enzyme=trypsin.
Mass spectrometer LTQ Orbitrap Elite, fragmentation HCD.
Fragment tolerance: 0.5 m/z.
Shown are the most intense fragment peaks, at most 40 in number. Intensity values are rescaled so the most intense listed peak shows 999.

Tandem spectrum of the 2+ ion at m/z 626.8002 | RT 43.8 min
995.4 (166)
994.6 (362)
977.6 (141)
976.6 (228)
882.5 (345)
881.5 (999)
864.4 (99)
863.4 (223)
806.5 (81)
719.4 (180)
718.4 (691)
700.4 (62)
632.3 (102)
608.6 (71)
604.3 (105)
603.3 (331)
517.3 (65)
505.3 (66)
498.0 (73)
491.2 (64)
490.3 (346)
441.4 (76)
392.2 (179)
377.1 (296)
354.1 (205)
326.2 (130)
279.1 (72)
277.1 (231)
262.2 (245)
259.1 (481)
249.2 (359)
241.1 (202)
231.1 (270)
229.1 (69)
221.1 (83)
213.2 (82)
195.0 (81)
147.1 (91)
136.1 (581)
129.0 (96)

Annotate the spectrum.
y(1)-18 129.0; immonium Y 136.1; y(1) 147.1; a(2) 231.1; b(2)-18 241.1; b(2) 259.1; y(2) 262.2; b(3)-18 354.1; y(3) 377.1; y(7)(2+) 441.4; y(4) 490.3; y(4) iso1 491.2; y(8)(2+) 498.0; b(4)-18 517.3; y(5) 603.3; y(5) iso1 604.3; b(5)-18 632.3; y(6)-18 700.4; y(6) 718.4; y(6) iso1 719.4; y(7)-18 863.4; y(7) 881.5; y(7) iso1 882.5; y(8)-18 976.6; y(8)-18 iso1 977.6; y(8) 994.6; y(8) iso1 995.4

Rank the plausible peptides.
EEIYDLLDDK
ID confidence: 0.99

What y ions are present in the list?
y1, y2, y3, y4, y5, y6, y7 and y8.

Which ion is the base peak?
Ion: y(7). m/z: 881.5. Corresponds to the last 7 residues (YDLLDDK), charge 1+.